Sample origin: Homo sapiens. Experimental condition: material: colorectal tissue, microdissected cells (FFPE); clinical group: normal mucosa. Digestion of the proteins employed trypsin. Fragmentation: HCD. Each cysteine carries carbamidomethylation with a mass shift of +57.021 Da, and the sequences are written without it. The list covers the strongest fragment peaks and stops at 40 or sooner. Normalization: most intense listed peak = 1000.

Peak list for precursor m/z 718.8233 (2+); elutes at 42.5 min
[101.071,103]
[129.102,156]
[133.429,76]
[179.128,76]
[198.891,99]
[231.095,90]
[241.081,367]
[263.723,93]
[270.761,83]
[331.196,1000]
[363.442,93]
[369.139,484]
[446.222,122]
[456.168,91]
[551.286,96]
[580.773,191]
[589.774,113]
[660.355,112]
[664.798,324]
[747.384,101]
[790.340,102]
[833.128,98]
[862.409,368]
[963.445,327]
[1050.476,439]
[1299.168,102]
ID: EEQSTN(deam)STLDPSK
Confidence: 0.99
Modified residues: deamidation on N6
Elemental formula: C57H93N15O28
Theoretical neutral mass: 1435.6314 Da
Precursor mass error: +0.4 ppm
Source protein: Protein FAM177B (FAM177B, A6PVY3)
Residues: 48-60
Taxon: Homo sapiens
Measured neutral mass: 1435.632 Da
Marked peaks:
101.07  Q immonium
129.10  y_1-H2O
231.10  a_2
241.08  b_2-H2O
331.20  y_3
369.14  b_3-H2O
446.22  y_4
456.17  b_4-H2O
580.77  y_11-H2O²⁺
589.77  y_11²⁺
660.36  y_6
747.38  y_7
862.41  y_8
963.45  y_9
1050.48  y_10